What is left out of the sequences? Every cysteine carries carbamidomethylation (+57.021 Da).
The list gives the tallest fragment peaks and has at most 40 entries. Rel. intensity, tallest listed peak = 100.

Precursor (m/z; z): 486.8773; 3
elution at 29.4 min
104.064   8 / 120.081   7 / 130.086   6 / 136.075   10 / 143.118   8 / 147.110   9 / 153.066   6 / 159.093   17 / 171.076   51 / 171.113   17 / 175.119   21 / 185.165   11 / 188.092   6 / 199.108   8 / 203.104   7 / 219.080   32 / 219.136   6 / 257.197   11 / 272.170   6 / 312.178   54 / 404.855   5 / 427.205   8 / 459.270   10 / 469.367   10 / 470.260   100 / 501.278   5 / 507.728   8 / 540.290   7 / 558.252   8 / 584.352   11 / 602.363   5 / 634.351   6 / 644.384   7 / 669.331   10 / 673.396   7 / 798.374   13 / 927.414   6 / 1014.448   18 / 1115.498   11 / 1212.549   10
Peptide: DMPTSEEELDHR (99%)
Calculated mass: 1457.6093 Da
Precursor error: +0.5 ppm
Intensity explained: 38%
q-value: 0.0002
Residues the ladder does not order: D1-M2
Assignments:
104.064   8 none / 120.081   7 none / 130.086   6 none / 136.075   10 none / 143.118   8 none / 147.110   9 none / 153.066   6 none / 159.093   17 none / 171.076   51 none / 171.113   17 none / 175.119   21 y1 / 185.165   11 none / 188.092   6 none / 199.108   8 none / 203.104   7 none / 219.080   32 a2 / 219.136   6 none / 257.197   11 none / 272.170   6 none / 312.178   54 y2 / 404.855   5 y10^3 / 427.205   8 y3 / 459.270   10 none / 469.367   10 none / 470.260   100 none / 501.278   5 none / 507.728   8 y8^2 / 540.290   7 y4 / 558.252   8 y9^2 / 584.352   11 none / 602.363   5 none / 634.351   6 none / 644.384   7 none / 669.331   10 y5 / 673.396   7 none / 798.374   13 y6 / 927.414   6 y7 / 1014.448   18 y8 / 1115.498   11 y9 / 1212.549   10 y10

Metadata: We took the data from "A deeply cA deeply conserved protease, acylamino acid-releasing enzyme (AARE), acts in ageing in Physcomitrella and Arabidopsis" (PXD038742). Proteolysis: trypsin. For these measurements the instrument was Q Exactive.